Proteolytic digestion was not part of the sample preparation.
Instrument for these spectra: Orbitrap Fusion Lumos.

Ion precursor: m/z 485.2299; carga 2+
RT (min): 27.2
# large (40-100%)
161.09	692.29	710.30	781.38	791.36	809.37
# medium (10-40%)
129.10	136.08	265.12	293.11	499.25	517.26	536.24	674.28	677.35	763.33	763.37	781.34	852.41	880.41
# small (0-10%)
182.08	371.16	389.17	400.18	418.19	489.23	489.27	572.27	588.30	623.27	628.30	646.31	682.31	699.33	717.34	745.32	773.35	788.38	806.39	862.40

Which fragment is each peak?
161.09 is y2 +AA | 677.35 is y7 | 806.39 is y8 +E | 293.11 is b2 +YE | 536.24 is b4 +KD | 623.27 is b5 +S | 710.30 is b6 +S | 809.37 is b7 +V | 880.41 is b8 +A | 788.38 is y8-H2O | 692.29 is b6-H2O | 791.36 is b7-H2O | 862.40 is b8-H2O | 265.12 is a2 | 682.31 is a6 | 781.38 is a7 | 852.41 is a8 | 389.17 is int(DSSV) | 418.19 is int(KDSS) | 136.08 is Y immonium

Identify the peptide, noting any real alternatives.
YEKDSSVAA
ID confidence: secure

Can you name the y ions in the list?
y2, y7 and y8.

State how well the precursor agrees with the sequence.
The error is +0.2 ppm, given a calculated m/z of 485.2298.

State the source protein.
Cleavage and polyadenylation specificity factor subunit 5 (NUDT21, O43809), residues 54 to 62.

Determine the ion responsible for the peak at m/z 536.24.
Peak m/z 536.24 -> b4: the first 4 residues (YEKD), charge 1+.